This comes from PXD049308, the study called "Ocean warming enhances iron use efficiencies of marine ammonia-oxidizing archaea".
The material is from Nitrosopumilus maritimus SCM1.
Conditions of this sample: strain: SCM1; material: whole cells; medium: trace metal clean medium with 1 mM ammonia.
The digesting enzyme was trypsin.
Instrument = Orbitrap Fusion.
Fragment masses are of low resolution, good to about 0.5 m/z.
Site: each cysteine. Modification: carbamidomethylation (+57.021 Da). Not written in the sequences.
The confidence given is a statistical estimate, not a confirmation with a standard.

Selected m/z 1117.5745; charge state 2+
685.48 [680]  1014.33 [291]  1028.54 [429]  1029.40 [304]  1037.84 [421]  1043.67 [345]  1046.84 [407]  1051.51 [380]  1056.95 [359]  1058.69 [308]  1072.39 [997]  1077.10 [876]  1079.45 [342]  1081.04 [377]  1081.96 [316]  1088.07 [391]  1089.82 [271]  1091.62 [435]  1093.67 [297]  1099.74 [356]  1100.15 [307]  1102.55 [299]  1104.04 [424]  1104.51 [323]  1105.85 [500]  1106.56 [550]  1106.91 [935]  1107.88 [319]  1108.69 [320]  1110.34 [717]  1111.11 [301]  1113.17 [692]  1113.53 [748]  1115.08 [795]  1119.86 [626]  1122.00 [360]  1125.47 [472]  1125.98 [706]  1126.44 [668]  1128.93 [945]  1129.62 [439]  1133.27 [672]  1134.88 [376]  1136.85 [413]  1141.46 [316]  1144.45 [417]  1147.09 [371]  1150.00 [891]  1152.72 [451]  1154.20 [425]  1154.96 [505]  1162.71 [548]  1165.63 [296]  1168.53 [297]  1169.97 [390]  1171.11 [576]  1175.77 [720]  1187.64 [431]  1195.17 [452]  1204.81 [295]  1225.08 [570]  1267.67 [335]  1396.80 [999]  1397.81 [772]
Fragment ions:
685.48,y6
1014.33,y9 +TID
1113.53,y10 +V
1396.80,y12 +PW
1093.67,a9
1108.69,parent-H2O²⁺
1397.81,y12 13C
Proposed sequence: YFLEGDIPWVTIDPAIQEK (toss-up, 60%) / other (toss-up, 40%)
Precursor neutral mass: 2233.134 Da